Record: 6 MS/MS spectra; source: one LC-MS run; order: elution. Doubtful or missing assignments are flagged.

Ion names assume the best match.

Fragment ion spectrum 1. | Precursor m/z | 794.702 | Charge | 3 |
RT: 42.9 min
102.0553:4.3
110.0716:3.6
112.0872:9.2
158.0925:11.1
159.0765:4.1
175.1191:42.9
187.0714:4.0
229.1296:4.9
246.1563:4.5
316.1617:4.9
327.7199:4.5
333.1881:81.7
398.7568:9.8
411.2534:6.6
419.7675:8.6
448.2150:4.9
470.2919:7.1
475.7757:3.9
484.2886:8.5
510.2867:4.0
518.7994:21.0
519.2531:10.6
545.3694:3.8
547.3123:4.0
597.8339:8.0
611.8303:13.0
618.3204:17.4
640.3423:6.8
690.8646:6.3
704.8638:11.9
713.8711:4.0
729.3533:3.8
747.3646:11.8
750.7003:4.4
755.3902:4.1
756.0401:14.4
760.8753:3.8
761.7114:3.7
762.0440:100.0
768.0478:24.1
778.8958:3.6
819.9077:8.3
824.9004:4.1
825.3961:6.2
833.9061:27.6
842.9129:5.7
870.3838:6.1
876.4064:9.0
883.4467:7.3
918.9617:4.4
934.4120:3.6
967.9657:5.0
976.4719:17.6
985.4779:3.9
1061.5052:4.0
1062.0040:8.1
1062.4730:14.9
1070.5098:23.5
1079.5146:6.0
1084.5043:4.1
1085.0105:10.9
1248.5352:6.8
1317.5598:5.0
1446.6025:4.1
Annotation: 102.0553 Imm-E, 110.0716 Imm-H, 112.0872 Imm-R-NH3, 158.0925 y1-NH3, 159.0765 internal SA, 175.1191 y1, 187.0714 internal GE, 229.1296 y2-NH3, 246.1563 y2, 316.1617 y3-NH3, 333.1881 y3, 411.2534 b4-NH3^2, 419.7675 b4^2, 448.2150 y4, 475.7757 b5-NH3^2, 484.2886 b5^2, 518.7994 b6-H3PO4^2, 519.2531 y5, 545.3694 b2, 547.3123 b7-H3PO4^2, 611.8303 b8-H3PO4^2, 618.3204 y6, 640.3423 b9-H3PO4^2, 704.8638 b10-H3PO4^2, 729.3533 y7-H2O, 747.3646 y7, 762.0440 p-H3PO4^3, 833.9061 b12-H3PO4^2, 870.3838 y16-H3PO4^2, 876.4064 y8, 883.4467 b13-H3PO4^2, 918.9617 b14-H3PO4^2, 934.4120 y17-H3PO4^2, 976.4719 b15-H3PO4^2, 1062.4730 y10, 1248.5352 y12, 1317.5598 y13-H3PO4, 1446.6025 y14-H3PO4
Top candidate: (+144.10)-K(+144.10)QHRES(+79.97)GEGEEEVADSAR
Est. probability: 0.99
Backbone bonds with an ion: 13 of 17
Species: Mus musculus
Order not fixed by the main ion series: K1-Q2, H3-R4, G7-E8, G9-E10

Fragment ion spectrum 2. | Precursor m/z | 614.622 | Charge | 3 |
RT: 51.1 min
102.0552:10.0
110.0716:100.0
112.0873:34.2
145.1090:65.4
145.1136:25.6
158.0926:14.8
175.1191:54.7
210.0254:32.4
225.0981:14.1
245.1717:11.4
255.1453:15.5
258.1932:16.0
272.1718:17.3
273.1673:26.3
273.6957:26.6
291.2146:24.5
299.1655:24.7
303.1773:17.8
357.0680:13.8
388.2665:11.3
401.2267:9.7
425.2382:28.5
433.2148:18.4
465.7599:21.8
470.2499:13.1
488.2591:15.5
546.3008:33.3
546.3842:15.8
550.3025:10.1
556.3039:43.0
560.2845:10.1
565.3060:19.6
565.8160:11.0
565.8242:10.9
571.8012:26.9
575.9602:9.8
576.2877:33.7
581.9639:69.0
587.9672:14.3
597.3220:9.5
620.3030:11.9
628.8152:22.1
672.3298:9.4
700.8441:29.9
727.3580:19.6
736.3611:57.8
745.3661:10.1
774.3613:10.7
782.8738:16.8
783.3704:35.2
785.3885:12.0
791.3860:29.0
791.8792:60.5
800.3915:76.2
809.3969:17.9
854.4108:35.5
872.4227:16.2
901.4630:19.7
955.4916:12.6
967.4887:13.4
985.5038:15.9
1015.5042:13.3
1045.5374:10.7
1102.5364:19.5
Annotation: 110.0716 Imm-H, 112.0873 Imm-R-NH3, 145.1090 whole tag, 158.0926 y1-NH3, 175.1191 y1, 245.1717 a1, 273.1673 b1, 401.2267 b3, 425.2382 y7^2, 433.2148 y4, 470.2499 b4-H2O, 488.2591 b4, 546.3008 y5, 560.2845 y10-H3PO4^2, 581.9639 p-H3PO4^3, 628.8152 y11-H3PO4^2, 672.3298 y12-H3PO4^2, 700.8441 y13-H3PO4^2, 736.3611 y14-H3PO4^2, 785.3885 b14-H3PO4^2
Top candidate: (+144.10)-QAGSHS(+79.97)NSFRLSNGR
Est. probability: 0.75
Close rivals: (+144.10)-QAGSHSNS(+79.97)FRLSNGR (0.25)
Same sequence; the site is what is uncertain.
Species: Mus musculus

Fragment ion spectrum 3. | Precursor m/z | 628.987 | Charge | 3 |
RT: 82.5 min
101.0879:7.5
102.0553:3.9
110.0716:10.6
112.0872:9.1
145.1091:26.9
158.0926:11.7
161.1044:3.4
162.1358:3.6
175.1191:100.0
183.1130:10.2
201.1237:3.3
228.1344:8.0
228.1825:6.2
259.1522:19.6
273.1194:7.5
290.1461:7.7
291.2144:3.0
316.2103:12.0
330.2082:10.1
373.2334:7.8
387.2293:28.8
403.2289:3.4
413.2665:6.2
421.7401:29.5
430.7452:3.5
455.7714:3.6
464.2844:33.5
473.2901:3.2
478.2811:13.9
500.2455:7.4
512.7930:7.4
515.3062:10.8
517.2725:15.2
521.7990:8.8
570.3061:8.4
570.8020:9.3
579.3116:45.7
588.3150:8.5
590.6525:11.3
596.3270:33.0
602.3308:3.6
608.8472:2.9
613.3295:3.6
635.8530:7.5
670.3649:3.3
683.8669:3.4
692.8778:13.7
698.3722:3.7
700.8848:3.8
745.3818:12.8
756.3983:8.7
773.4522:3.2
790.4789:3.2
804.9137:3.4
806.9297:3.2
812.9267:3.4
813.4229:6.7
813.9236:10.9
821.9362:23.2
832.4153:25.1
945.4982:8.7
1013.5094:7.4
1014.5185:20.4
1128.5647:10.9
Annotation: 112.0872 Imm-R-NH3, 145.1091 whole tag, 158.0926 y1-NH3, 175.1191 y1, 183.1130 internal LS-H2O, 201.1237 internal LS, 228.1344 internal LN, 259.1522 b1, 273.1194 y2-NH3, 290.1461 y2, 330.2082 b3^2, 387.2293 b4^2, 403.2289 y3, 421.7401 b5-H3PO4^2, 478.2811 b6-H3PO4^2, 500.2455 y4-NH3, 515.3062 internal QK(+144.10)N, 517.2725 y4, 521.7990 b7-H3PO4^2, 579.3116 b8-H3PO4^2, 596.3270 p-H3PO4^3, 613.3295 y5-NH3, 635.8530 b9-H3PO4^2, 692.8778 b10-H3PO4^2, 700.8848 y11-H3PO4^2, 745.3818 y6, 773.4522 b4, 806.9297 b12-H3PO4^2, 832.4153 y7, 945.4982 y8, 1014.5185 y9-H3PO4, 1128.5647 y10-H3PO4
Top candidate: (+144.10)-NQK(+144.10)NS(+79.97)LSDLNIDR
Est. probability: 0.99
Backbone bonds with an ion: 10 of 12
Species: Mus musculus
Order not fixed by the main ion series: Q2-K3, D8-L9

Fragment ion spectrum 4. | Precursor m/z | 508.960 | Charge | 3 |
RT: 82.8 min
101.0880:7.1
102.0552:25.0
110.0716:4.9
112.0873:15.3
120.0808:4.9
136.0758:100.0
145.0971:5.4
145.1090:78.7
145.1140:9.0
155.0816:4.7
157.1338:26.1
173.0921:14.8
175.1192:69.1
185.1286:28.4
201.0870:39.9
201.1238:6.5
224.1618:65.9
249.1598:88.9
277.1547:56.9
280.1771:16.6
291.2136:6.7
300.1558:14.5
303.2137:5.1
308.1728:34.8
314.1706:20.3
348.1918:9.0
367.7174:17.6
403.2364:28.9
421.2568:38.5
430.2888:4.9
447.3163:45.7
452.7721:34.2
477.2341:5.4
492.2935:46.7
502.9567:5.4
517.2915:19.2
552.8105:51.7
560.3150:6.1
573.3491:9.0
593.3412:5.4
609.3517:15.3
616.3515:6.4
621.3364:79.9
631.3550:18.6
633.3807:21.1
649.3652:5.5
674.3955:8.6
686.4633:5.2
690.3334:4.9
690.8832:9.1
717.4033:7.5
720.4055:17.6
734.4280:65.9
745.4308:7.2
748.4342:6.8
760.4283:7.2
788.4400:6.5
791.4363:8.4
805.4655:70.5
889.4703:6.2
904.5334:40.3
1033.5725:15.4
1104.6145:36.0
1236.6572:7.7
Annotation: 102.0552 Imm-E, 112.0873 Imm-R-NH3, 136.0758 Imm-Y, 145.0971 internal AT-CO, 145.1090 whole tag, 155.0816 internal AT-H2O, 157.1338 internal LA-CO, 173.0921 internal AT, 175.1192 y1, 185.1286 internal LA, 201.0870 internal AE, 224.1618 y2^2, 280.1771 a1, 300.1558 internal AEV, 308.1728 b1, 314.1706 internal LAE, 367.7174 y5^2, 403.2364 y6^2, 421.2568 b2, 430.2888 y2-NH3, 447.3163 y2, 452.7721 y7^2, 492.2935 b3, 502.9567 p-H2O^3, 517.2915 y8^2, 552.8105 y9^2, 560.3150 internal TGEK(+144.10), 593.3412 a4, 609.3517 y10^2, 616.3515 y4-NH3, 621.3364 b4, 633.3807 y4, 717.4033 y5-NH3, 720.4055 b5, 734.4280 y5, 788.4400 y6-NH3, 791.4363 b6, 805.4655 y6, 904.5334 y7, 1033.5725 y8, 1104.6145 y9
Top candidate: (+144.10)-YLAEVATGEK(+144.10)R
Est. probability: 0.99
Backbone bonds with an ion: 9 of 10
Species: Mus musculus
Order not fixed by the main ion series: G8-E9

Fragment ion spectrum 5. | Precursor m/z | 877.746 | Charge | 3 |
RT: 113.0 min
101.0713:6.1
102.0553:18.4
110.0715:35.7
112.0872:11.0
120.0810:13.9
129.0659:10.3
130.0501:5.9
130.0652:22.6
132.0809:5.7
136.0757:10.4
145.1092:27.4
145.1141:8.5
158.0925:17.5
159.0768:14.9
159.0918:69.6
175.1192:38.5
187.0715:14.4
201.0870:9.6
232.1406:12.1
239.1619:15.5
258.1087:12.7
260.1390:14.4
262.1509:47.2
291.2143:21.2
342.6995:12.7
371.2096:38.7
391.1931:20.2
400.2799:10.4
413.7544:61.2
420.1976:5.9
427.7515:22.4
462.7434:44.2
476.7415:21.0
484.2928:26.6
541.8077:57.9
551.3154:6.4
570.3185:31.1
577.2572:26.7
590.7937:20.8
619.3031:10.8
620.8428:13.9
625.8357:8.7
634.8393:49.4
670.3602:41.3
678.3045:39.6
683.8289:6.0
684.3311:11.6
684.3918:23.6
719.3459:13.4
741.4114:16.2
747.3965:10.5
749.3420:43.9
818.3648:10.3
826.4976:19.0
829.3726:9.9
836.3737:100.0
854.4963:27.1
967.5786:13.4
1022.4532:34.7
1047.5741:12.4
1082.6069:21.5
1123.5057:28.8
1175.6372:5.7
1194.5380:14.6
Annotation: 101.0713 Imm-Q, 102.0553 Imm-E, 112.0872 Imm-R-NH3, 145.1092 whole tag, 158.0925 y1-NH3, 159.0768 internal SA, 159.0918 Imm-W, 175.1192 y1, 187.0715 internal GE, 201.0870 internal EA, 258.1087 internal GEA, 262.1509 y2, 342.6995 b5-H3PO4^2, 371.2096 b6-H3PO4^2, 391.1931 y3, 400.2799 b2, 420.1976 b6^2, 427.7515 b7-H3PO4^2, 476.7415 b7^2, 484.2928 b8-H3PO4^2, 541.8077 b9-H3PO4^2, 570.3185 b10-H3PO4^2, 577.2572 y5, 590.7937 b9^2, 619.3031 b10^2, 634.8393 b11-H3PO4^2, 670.3602 b12-H3PO4^2, 678.3045 y6, 683.8289 b11^2, 684.3918 b5-H3PO4, 719.3459 b12^2, 741.4114 b6-H3PO4, 749.3420 y7, 818.3648 y8-H2O, 836.3737 y8, 854.4963 b7-H3PO4, 967.5786 b8-H3PO4, 1022.4532 y9, 1082.6069 b9-H3PO4, 1123.5057 y10, 1194.5380 y11
Top candidate: (+144.10)-VRSQS(+79.97)GILDGEAATWSATGEESR
Est. probability: 0.65
Close rivals: (+144.10)-VRS(+79.97)QSGILDGEAATWSATGEESR (0.30)
Same sequence; the site is what is uncertain.
Species: Mus musculus

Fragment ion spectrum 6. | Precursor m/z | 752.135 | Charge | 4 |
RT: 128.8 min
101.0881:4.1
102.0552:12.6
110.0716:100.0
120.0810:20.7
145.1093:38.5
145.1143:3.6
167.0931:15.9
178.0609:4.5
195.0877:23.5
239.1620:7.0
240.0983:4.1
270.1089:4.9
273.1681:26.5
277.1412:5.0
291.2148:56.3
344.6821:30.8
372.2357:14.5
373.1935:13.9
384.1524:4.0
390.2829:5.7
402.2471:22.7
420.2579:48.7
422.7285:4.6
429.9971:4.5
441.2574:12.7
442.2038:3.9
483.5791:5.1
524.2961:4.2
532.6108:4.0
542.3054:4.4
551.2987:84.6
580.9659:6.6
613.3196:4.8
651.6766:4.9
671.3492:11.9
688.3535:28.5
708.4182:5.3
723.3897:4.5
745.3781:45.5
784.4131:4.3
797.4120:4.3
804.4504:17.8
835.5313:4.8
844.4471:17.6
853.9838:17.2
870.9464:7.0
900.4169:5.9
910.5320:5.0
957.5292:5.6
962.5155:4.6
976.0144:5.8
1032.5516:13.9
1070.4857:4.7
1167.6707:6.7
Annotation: 102.0552 Imm-E, 110.0716 Imm-H, 120.0810 Imm-F, 145.1093 whole tag, 167.0931 internal GH-CO, 195.0877 internal GH, 273.1681 b1, 291.2148 y1, 344.6821 y4^2, 372.2357 b2, 373.1935 y5^2, 402.2471 y2-H2O, 420.2579 y2, 422.7285 y6^2, 441.2574 b3-H3PO4, 542.3054 b4-H3PO4, 551.2987 y3, 671.3492 b5-H3PO4, 688.3535 y4, 745.3781 y5, 797.4120 b13-H3PO4^2, 804.4504 y12^2, 844.4471 y6, 853.9838 y13^2, 870.9464 b14-H3PO4^2, 900.4169 b7-H3PO4, 910.5320 y14^2, 957.5292 y7, 976.0144 b16-H3PO4^2, 1032.5516 b17-H3PO4^2, 1167.6707 y9
Top candidate: (+144.10)-QVS(+79.97)TENDSTLVHRFPLLVGHMEK(+144.10)
Est. probability: 0.90
Backbone bonds with an ion: 13 of 22
Species: Mus musculus
Order not fixed by the main ion series: S3-T9, H12-F14, P15-L16

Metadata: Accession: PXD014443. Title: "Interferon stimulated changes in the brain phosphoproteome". Sample organism: Mus musculus. Sample details: material: primary astrocytes; extract: singly phosphorylated peptides; fraction: 2. Protease used: trypsin. Tandem mass spectra were obtained on Q Exactive.